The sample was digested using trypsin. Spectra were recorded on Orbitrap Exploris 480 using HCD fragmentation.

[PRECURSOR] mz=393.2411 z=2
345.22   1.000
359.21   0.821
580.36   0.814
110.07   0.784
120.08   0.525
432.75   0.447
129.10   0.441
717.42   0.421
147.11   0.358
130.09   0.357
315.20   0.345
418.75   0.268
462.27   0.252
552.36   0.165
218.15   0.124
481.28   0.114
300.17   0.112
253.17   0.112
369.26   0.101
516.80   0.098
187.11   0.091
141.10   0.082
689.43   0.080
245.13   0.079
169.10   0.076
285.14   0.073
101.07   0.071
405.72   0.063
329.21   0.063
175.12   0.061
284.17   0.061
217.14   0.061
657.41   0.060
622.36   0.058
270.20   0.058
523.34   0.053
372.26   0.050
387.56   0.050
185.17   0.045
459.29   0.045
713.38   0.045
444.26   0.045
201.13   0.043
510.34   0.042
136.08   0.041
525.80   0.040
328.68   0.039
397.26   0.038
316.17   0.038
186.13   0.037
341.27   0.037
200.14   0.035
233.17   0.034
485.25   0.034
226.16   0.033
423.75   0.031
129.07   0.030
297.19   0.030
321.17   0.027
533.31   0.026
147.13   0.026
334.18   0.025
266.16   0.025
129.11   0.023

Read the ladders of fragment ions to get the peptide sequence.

Precursor: m/z 393.2411; charge: 2+; neutral mass: 784.468 Da.

With water plus a proton (19.018) as the starting point, the y ladder from the C-terminus reads:
y1 147.11: +128.09 = K
y2 284.17: +137.06 = H
y3 397.26: +113.09 = L/I
y4 510.34: +113.08 = L/I
y5 657.41: +147.07 = F
Going from the last y ion to the whole peptide (MH+): 128.06 = a gap that may be Q, or A + G (this step gives no order)

Putting the steps together: [gap 128.06]FLLHK. This is not a full sequence. Any L could be I.

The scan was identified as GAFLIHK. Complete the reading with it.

The gap of 128.06 is GA, calculated 128.059.
Its calculated mass is 784.460 Da, and the precursor gives 784.468.

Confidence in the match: 0.98
Peak identities:
y1 +K 147.11
y2 +H 284.17
y3 +I 397.26
y4 +L 510.34
y5 +F 657.41
y5^2 329.21
b2 +GA 129.07
y1-H2O 129.10
y1-NH3 130.09
y2-H2O 266.16
a2 101.07
imm. H 110.07
imm. F 120.08
Likely co-fragmented peptide: IRVPGGHFPAK (3+, m/z 393.57): y2 218.15, b2 270.20, y3 315.20, b3 369.26, y4 462.27, b5 523.34, b6 580.36, y7 713.38, b7 717.42